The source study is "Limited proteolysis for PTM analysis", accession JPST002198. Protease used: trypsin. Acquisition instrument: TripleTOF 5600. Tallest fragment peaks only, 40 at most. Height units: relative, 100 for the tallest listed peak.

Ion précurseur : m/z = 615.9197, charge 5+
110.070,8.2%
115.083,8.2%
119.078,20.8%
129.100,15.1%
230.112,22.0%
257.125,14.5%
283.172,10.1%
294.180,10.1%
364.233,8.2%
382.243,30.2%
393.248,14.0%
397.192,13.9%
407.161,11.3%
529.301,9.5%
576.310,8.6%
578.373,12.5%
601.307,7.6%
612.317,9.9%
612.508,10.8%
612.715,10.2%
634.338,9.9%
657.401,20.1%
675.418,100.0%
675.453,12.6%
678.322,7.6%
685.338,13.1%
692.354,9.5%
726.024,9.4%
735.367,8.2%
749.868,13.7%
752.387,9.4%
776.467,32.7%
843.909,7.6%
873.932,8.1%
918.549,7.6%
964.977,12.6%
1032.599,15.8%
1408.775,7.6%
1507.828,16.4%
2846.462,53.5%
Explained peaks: -
Top candidate: unknown
Neutral mass: 3074.562 Da